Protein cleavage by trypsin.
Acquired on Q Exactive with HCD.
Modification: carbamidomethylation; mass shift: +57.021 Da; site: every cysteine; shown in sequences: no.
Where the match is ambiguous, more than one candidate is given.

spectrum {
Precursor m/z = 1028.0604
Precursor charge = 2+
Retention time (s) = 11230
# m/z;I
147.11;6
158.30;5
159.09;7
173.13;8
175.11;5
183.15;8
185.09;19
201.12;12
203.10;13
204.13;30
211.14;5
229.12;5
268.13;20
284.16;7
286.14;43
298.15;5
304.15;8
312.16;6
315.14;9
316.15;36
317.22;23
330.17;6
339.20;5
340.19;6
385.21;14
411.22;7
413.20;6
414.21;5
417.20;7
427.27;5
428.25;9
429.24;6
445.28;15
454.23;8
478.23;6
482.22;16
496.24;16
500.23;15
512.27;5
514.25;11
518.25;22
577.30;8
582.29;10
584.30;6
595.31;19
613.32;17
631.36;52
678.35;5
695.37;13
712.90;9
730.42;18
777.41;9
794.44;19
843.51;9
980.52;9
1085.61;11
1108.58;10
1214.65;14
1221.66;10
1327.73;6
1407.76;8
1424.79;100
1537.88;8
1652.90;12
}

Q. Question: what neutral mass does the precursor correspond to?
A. From (m/z − 1.00728) × 2 we get 2054.106 Da.

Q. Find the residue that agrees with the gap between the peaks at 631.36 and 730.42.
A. With a residue mass of 99.07, valine (V) matches the gap of 99.06.

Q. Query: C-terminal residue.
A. K (lysine).

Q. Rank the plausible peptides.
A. TTTVDLPIENQLVWQIGK
P(correct): 0.99
Alternative assignments: -

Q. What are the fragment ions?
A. 631.36 y5 | 286.14 b3-18 | 316.15 internal-TVD | 204.13 y2 | 317.22 y3 | 518.25 b5 | 185.09 b2-18 | 730.42 y6 | 613.32 b6-18 | 500.23 b5-18 | 445.28 y4 | 1214.65 y10 | 385.21 b4-18 | 695.37 internal-PIENQL | 203.10 b2 | 201.12 internal-TV | 1652.90 y14 | 1085.61 y9 | 582.29 internal-PIENQ | 843.51 y7 | 315.14 internal-WQ | 428.25 y4-17 | 712.90 y12^2 | 173.13 internal-TV-28 | 1537.88 y13 | 454.23 internal-PIEN | 304.15 b3 | 183.15 internal-LP-28 | 159.09 imm. W | 417.20 internal-TTVD | 340.19 internal-PIE | 429.24 internal-TVDL | 147.11 y1 | 1327.73 y11 | 427.27 y4-18 | 211.14 internal-LP | 175.11 a2 | 229.12 internal-DL | 414.21 internal-VWQ

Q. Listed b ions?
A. b2, b3 and b5.

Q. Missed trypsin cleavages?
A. No, none.

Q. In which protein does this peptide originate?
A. Heat shock 70 kDa protein 4 (HSPA4, H0YPI8), residues 572 to 589.